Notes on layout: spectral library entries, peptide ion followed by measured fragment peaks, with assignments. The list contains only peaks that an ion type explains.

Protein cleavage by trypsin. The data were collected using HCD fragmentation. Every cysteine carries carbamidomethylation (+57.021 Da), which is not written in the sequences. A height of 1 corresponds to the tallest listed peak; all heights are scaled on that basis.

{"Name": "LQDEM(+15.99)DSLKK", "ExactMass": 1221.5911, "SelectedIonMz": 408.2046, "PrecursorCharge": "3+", "x": [129.102,130.087,147.113,225.122,238.166,242.149,275.207,424.711,459.230,475.323,491.232,546.256,546.747,555.260,590.353,737.380,866.434], "RelativeIntensity": [1.000,0.251,0.339,0.106,0.069,0.107,0.111,0.151,0.121,0.117,0.218,0.194,0.276,0.026,0.137,0.093,0.030], "ion": ["y(1)-H2O","y(1)-NH3","y(1)","b(2)-NH3","y(4)²⁺","b(2)","y(2)","y(7)-H2O²⁺","y(8)-CH4SO²⁺","y(4)","y(8)²⁺","y(9)-H2O²⁺","y(9)-NH3²⁺","y(9)²⁺","y(5)","y(6)","y(7)"]}
Confidence in the match: 99%

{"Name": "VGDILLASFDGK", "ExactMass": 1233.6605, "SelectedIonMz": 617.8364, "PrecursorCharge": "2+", "x": [120.081,129.102,130.086,147.113,157.097,157.134,185.128,186.124,187.108,199.181,201.124,204.134,227.176,229.118,272.124,286.139,319.161,357.214,385.210,399.222,466.229,470.299,498.292,553.259,624.300,737.383,850.467,1135.589], "RelativeIntensity": [0.565,1.000,0.216,0.341,0.134,0.080,0.081,0.091,0.108,0.296,0.221,0.192,0.178,0.126,0.640,0.155,0.175,0.270,0.109,0.135,0.101,0.079,0.088,0.236,0.446,0.539,0.517,0.133], "ion": ["Imm-F","a(2)","y(1)-NH3","y(1)","b(2)","int LA-CO","int LA","y(2)-H2O","y(2)-NH3","int IL-CO","int DI-CO","y(2)","int IL","int DI","b(3)","int GDI","y(3)","a(4)","b(4)","int GDIL","y(4)","a(5)","b(5)","y(5)","y(6)","y(7)","y(8)","y(11)"]}
Confidence in the match: 99%

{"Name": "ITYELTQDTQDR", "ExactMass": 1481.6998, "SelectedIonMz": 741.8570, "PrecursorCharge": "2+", "x": [136.075,175.119,187.144,197.129,215.139,237.123,265.118,293.112,360.191,394.161,406.198,418.205,479.249,489.234,507.245,519.247,634.278,745.311,762.336,845.372,863.383,976.468,1087.494,1105.510,1268.574,1369.625], "RelativeIntensity": [0.562,0.406,0.280,0.121,0.308,0.175,0.242,0.356,0.187,0.180,0.076,0.053,0.073,0.078,0.249,0.247,0.279,0.072,0.399,0.051,1.000,0.746,0.104,0.402,0.431,0.143], "ion": ["Imm-Y","y(1)","a(2)","b(2)-H2O","b(2)","int TY-CO","int TY","int YE","b(3)-H2O","int TYE","int YEL","y(3)","a(4)","b(4)-H2O","b(4)","y(4)","y(5)","y(6)-NH3","y(6)","y(7)-H2O","y(7)","y(8)","y(9)-H2O","y(9)","y(10)","y(11)"]}
Confidence in the match: 99%

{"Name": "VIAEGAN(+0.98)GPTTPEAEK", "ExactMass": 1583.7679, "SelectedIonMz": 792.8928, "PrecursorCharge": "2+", "x": [129.102,147.113,173.092,185.127,185.165,187.071,201.087,213.159,227.102,258.108,258.144,284.197,300.155,301.113,329.144,347.191,357.175,385.243,413.239,427.182,436.724,573.288,674.333,775.376,783.887,784.385,872.435,929.457,1027.465,1044.484,1115.520,1154.528,1172.541,1301.581,1354.607,1372.616], "RelativeIntensity": [0.158,0.146,0.108,0.054,0.991,0.061,0.269,0.827,0.083,0.322,0.059,0.338,0.062,0.056,0.119,0.119,0.067,0.062,0.085,0.104,0.097,1.000,0.171,0.115,0.052,0.057,0.468,0.691,0.104,0.831,0.228,0.070,0.596,0.178,0.057,0.320], "ion": ["y(1)-H2O","y(1)","int AE-CO","int IA","a(2)","int EG","int AE","b(2)","int PE","int AEG","y(2)-H2O","b(3)","int PTT","int GAN(+0.98)G","int AEGA","y(3)","int GPTT","a(4)","b(4)","int PEAE","y(8)²⁺","y(5)","y(6)","y(7)","precursor-H2O²⁺","precursor-H2O²⁺+i","y(8)","y(9)","y(10)-NH3","y(10)","y(11)","y(12)-H2O","y(12)","y(13)","y(14)-H2O","y(14)"]}
Confidence in the match: 99%

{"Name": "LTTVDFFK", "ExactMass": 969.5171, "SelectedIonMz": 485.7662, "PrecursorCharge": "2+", "x": [120.081,129.102,130.086,147.113,173.128,183.113,185.092,187.144,197.128,201.123,203.102,215.139,235.106,263.102,294.181,316.149,417.198,441.250,463.219,556.275,655.348,738.381,756.393,857.437], "RelativeIntensity": [0.599,0.732,0.194,0.385,0.150,0.044,0.044,0.746,0.215,0.168,0.045,0.294,0.051,0.061,0.263,0.145,0.044,0.233,0.064,0.395,0.237,0.041,1.000,0.533], "ion": ["Imm-F","y(1)-H2O","y(1)-NH3","y(1)","int TV-CO","int TV-H2O","int TT-H2O","a(2)","b(2)-H2O","int TV","int TT","b(2)","int DF-CO","int DF","y(2)","int TVD","int TTVD","y(3)","int TVDF","y(4)","y(5)","y(6)-H2O","y(6)","y(7)"]}
Confidence in the match: 99%